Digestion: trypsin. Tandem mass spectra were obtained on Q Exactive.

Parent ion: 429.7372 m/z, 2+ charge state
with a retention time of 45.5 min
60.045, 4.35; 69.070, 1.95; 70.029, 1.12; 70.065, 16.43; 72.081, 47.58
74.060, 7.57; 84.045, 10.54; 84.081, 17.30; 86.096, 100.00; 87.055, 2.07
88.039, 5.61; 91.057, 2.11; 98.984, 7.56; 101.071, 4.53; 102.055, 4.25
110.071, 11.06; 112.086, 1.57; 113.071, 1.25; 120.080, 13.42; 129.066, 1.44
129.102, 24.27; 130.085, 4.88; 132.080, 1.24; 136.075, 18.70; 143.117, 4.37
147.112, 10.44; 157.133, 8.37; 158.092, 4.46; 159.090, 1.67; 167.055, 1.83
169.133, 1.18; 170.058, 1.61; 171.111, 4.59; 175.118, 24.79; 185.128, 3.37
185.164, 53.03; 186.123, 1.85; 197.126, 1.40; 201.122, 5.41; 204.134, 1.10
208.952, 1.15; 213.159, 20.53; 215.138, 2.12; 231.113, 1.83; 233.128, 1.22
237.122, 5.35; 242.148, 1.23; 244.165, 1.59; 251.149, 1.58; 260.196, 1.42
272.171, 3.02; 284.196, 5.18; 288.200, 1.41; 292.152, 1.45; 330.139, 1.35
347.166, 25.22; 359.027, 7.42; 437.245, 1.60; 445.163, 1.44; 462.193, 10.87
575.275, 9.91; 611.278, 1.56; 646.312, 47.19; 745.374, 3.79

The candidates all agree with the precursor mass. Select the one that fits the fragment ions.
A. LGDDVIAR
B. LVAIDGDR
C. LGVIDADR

Answer: B

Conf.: near certain, 99%
Explained peaks:
175.118,y1
347.166,y3
462.193,y4
575.275,y5
646.312,y6
745.374,y7
213.159,b2
284.196,b3
158.092,y1-NH3
330.139,y3-NH3
445.163,y4-NH3
185.164,a2
143.117,internal VA-CO
157.133,internal AI-CO
171.111,internal VA
185.128,internal AI
72.081,immonium V
86.096,immonium L/I
88.039,immonium D
112.086,immonium R-NH3